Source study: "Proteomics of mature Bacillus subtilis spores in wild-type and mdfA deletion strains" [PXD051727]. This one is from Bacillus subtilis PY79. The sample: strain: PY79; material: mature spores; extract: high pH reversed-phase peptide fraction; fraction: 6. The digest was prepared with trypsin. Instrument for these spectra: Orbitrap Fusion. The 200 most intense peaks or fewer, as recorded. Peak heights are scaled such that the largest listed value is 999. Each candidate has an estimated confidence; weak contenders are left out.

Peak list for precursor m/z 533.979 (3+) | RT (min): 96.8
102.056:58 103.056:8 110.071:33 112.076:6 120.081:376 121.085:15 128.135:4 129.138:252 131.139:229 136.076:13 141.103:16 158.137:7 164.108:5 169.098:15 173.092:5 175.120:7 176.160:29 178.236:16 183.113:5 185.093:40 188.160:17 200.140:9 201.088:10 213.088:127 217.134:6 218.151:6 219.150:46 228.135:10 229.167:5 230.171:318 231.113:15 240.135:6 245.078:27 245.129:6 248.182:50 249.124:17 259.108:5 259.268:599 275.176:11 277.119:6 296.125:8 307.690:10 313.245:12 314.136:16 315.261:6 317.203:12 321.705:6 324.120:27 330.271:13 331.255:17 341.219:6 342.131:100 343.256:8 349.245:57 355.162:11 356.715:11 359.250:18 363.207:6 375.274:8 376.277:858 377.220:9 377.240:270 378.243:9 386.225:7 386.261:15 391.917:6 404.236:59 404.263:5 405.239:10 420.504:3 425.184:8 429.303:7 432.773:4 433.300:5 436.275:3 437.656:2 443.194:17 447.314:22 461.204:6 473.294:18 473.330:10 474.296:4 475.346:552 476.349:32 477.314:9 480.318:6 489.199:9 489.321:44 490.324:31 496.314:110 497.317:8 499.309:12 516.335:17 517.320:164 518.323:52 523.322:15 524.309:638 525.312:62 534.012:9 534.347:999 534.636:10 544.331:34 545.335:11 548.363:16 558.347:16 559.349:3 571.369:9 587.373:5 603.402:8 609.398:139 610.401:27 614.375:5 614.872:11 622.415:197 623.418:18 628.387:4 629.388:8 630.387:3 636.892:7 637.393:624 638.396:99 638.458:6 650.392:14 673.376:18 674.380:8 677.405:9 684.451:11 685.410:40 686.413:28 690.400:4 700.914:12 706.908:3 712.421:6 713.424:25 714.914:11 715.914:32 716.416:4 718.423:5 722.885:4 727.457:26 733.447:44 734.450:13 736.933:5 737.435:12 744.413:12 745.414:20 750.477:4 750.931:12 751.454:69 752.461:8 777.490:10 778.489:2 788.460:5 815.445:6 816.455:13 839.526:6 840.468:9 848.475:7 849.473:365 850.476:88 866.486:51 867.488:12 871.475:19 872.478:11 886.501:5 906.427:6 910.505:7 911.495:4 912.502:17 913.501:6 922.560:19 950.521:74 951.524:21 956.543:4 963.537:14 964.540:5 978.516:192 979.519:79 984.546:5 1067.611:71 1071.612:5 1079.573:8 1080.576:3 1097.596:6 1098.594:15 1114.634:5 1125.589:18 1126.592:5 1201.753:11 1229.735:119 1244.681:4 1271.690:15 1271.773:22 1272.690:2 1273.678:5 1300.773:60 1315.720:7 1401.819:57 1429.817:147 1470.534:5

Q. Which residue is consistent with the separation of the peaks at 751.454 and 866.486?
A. The gap equals 115.032 and corresponds to aspartate (D), which has a residue mass of 115.027.

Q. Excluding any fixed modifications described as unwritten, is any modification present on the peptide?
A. Yep: a TMT 6/10/11-plex tag on the N-terminus and a TMT 6/10/11-plex tag on K9.

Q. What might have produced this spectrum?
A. [TMT6plex]-FFLPDEFVK[TMT6plex] (99%)

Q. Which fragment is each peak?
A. 376.277 y1, 475.346 y2, 622.415 y3, 751.454 y4, 866.486 y5, 963.537 y6, 377.240 b1, 524.309 b2, 637.393 b3, 849.473 b5, 978.516 b6, 1125.589 b7, 359.250 y1-NH3, 733.447 y4-H2O, 848.475 y5-H2O, 349.245 a1, 496.314 a2, 609.398 a3, 950.521 a6, 1097.596 a7, 185.093 PD-CO internal, 213.088 PD internal, 245.078 DE internal, 249.124 EF-CO internal, 259.108 EF-H2O internal, 277.119 EF internal, 324.120 PDE-H2O internal, 342.131 PDE internal, 489.199 PDEF internal, 102.056 imm(E), 120.081 imm(F), 230.171 cleaved tag, 128.135 tag reporter, 129.138 tag reporter, 131.139 tag reporter, 121.085 imm(F) M+1, 378.243 b1 M+1, 476.349 y2 M+1, 497.317 a2 M+1, 525.312 b2 M+1, 610.401 a3 M+1, 623.418 y3 M+1, 638.396 b3 M+1, 734.450 y4-H2O M+1, 752.461 y4 M+1, 850.476 b5 M+1, 867.488 y5 M+1, 951.524 a6 M+1, 964.540 y6 M+1, 979.519 b6 M+1, 1126.592 b7 M+1

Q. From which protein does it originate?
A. Probable phosphatase YqeG (yqeG, P54452), residues 5 to 13.

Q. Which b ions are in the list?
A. b1, b2, b3, b5, b6 and b7.

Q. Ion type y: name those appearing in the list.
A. y1, y2, y3, y4, y5 and y6.

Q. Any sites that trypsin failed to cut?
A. The peptide contains none.